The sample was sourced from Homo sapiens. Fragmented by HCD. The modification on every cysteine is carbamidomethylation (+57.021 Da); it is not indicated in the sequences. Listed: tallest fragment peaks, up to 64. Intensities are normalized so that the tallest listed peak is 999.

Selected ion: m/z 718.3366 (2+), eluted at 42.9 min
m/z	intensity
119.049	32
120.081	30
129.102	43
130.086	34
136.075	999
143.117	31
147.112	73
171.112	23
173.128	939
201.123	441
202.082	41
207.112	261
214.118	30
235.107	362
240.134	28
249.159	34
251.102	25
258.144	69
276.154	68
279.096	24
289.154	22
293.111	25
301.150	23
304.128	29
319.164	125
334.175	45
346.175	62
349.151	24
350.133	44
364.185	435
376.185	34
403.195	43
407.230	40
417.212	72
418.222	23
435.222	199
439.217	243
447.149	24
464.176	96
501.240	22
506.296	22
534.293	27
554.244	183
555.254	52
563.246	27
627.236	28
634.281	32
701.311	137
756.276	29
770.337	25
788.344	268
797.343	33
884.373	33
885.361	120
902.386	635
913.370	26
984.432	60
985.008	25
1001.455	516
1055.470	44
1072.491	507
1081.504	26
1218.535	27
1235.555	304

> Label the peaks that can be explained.
120.081 F immonium, 129.102 y1-H2O, 130.086 y1-NH3, 136.075 Y immonium, 143.117 AV-CO internal, 147.112 y1, 171.112 AV internal, 173.128 a2, 201.123 b2, 202.082 NS internal, 207.112 YA-CO internal, 214.118 VN internal, 235.107 YA internal, 251.102 DY-CO internal, 258.144 y2-H2O, 276.154 y2, 279.096 DY internal, 293.111 YE internal, 301.150 VNS internal, 334.175 YAV internal, 346.175 b3-H2O, 349.151 NSF internal, 350.133 SFD internal, 364.185 b3, 407.230 a4, 417.212 b4-H2O, 435.222 b4, 439.217 y3, 464.176 NSFD internal, 506.296 a5, 534.293 b5, 554.244 y4, 701.311 y5, 770.337 y6-H2O, 788.344 y6, 884.373 y7-H2O, 885.361 y7-NH3, 902.386 y7, 984.432 y8-NH3, 1001.455 y8, 1055.470 y9-NH3, 1072.491 y9, 1218.535 y10-NH3, 1235.555 y10

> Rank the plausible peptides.
SLYAVNSFDYEK (secure)